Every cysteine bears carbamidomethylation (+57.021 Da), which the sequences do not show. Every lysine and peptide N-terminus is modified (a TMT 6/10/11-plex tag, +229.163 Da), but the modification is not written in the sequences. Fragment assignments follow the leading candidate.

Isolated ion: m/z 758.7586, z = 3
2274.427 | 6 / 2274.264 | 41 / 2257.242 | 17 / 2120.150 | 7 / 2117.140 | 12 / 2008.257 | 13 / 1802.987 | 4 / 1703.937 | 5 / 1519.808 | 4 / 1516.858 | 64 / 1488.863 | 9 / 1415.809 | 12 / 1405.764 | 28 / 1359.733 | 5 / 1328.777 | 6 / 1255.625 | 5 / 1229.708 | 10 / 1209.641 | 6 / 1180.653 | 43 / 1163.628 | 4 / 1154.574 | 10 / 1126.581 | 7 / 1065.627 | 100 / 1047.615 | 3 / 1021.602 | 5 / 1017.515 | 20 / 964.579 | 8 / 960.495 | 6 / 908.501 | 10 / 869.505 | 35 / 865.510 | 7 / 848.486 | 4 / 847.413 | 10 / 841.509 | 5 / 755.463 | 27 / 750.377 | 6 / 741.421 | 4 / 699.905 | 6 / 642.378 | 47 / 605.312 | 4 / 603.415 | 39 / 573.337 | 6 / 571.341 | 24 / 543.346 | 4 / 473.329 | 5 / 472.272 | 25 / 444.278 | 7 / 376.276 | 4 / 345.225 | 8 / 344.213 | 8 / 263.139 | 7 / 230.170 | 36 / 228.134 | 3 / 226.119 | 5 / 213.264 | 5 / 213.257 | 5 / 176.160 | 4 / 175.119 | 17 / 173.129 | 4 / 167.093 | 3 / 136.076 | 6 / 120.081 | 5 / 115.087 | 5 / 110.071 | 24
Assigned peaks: 175.119: y1 +R | 603.415: y3 +AK | 865.510: y5 +FD | 964.579: y6 +V | 1065.627: y7 +T | 1180.653: y8 +N(deam) | 1405.764: y10 +PQ | 1519.808: y11 +N | 1703.937: y13 +AL | 1802.987: y14 +V | 344.213: b1 +N | 472.272: b2 +Q | 571.341: b3 +V | 642.378: b4 +A | 755.463: b5 +L | 869.505: b6 +N | 1209.641: b9 +PQN(deam) | 848.486: y5-NH3 | 1047.615: y7-H2O | 1163.628: y8-NH3 | 444.278: a2 | 543.346: a3 | 841.509: a6 | 2274.264: precursor | 226.119: PQ internal | 228.134: QV internal | 120.081: immonium F | 230.170: cleaved tag
Shortlist:
1) NQVALNPQN(deam)TVFDAKR | 0.99
Mods: deamidation on N9
Chemical formula: C94[13C]8H166N26[15N]2O30
Error: +0.3 ppm
Matched intensity: 62%
Cleavages seen: 12 of 15
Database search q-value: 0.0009
Source protein: Heat shock 70 kDa protein 1A (HSPA1A, P0DMV8)
Organism: Homo sapiens

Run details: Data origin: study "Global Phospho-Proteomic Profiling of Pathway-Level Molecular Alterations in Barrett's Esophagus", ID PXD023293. Species: Homo sapiens. Experimental condition: material: esophageal biopsy; multiplexed: Barrett's esophagus, paired adjacent normal and non-Barrett's control biopsies. Protease for the digest: trypsin. MS/MS acquired on Q Exactive HF-X. Processing: isotope clusters collapsed and converted to charge 1; other peaks left as measured.